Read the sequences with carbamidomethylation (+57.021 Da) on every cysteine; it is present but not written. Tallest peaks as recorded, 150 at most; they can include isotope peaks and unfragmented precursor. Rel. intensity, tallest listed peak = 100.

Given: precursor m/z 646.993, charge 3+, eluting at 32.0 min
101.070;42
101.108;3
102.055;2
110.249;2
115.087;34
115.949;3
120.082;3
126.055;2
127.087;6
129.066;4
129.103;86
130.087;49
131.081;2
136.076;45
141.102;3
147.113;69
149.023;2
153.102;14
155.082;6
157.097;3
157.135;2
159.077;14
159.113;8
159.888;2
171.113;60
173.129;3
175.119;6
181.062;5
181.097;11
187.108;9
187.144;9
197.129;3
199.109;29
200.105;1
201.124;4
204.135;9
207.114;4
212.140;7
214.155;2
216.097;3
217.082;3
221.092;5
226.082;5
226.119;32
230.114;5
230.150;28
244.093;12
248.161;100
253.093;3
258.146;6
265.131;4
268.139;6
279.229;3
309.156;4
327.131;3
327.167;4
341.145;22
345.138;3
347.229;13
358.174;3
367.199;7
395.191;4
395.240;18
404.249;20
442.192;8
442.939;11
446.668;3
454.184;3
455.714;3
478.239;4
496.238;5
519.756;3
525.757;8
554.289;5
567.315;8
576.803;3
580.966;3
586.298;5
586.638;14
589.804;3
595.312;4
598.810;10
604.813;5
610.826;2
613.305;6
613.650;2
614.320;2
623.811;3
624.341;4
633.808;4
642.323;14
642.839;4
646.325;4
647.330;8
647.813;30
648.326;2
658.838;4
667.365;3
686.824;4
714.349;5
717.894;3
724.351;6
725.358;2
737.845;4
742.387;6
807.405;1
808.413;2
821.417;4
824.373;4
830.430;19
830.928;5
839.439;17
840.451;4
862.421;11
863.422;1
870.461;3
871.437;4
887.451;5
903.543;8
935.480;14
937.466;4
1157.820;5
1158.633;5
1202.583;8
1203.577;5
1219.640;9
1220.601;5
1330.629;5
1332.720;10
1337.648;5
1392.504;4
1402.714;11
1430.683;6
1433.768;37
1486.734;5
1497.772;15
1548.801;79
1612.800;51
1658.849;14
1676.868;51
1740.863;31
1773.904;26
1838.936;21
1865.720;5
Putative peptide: TPQDTIQRPTSM[+15.9949]YGVTK
Assignment confidence: 99%
Modified residues: oxidation on M12; Formula: C82H135N23O29S; Calculated mass: 1937.9517 Da; Intensity explained: 60%; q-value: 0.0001; Measured neutral mass: 1937.957 Da
Marked peaks: Q immonium 101.070, K immonium 101.108, y1-H2O 129.103, y1-NH3 130.087, Y immonium 136.076, y1 147.113, a2 171.113, b2-H2O 181.097, b2 199.109, y2-H2O 230.150, y2 248.161, GVT internal 258.146, b3-H2O 309.156, QDT-H2O internal 327.131, b3 327.167, PQD internal 341.145, QDT internal 345.138, y3 347.229, y4 404.249, b4 442.192, y5 567.315, b11++ 613.305, y11-NH3++ 633.808, y11++ 642.323, b12++ 686.824, y6 714.349, y15-NH3++ 862.421, y9-CH4SO 935.480, y11-CH4SO 1219.640, y12-CH4SO 1332.720, y13-CH4SO 1433.768, y13 1497.772, y14-CH4SO 1548.801, y14 1612.800, y15-CH4SO 1676.868, y15 1740.863, y16-CH4SO 1773.904

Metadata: The proteins had been digested by trypsin. Acquisition was done on Q Exactive.